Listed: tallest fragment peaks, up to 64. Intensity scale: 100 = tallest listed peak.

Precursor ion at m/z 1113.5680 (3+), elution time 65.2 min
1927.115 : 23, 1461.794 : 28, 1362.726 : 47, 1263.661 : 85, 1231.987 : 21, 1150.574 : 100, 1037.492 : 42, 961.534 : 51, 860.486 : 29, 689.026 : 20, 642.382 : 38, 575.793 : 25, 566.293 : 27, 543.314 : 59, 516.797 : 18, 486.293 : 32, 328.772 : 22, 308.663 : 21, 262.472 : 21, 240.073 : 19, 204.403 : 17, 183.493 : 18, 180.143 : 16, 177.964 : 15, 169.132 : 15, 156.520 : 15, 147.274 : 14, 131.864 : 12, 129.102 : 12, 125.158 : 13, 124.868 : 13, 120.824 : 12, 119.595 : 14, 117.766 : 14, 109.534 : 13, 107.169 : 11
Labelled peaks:
ion	m/z
y4	486.293
y5 +G	543.314
y6 +V	642.382
y8 +AF	860.486
y9 +T	961.534
b5	566.293
b9	1037.492
b10 +I	1150.574
b10^2	575.793
b11 +L	1263.661
b12 +V	1362.726
b13 +V	1461.794
y1-H2O	129.102
Top hit: DTVLHLNDEILVVC(cam)AEADAEAVTAFVGPEIK, probability 0.90
Chemical formula: C147H236N36O50S | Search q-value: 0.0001 | Residues the ladder does not order: D1-H5, L6-E9, C14-V22, A24-F25, P28-K31

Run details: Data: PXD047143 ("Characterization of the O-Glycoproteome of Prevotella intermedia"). The sample was sourced from Prevotella intermedia ATCC 25611 = DSM 20706. Conditions of this sample: strain: ATCC 25611. The protein sample was treated with trypsin for digestion. Spectra from Orbitrap Fusion Lumos.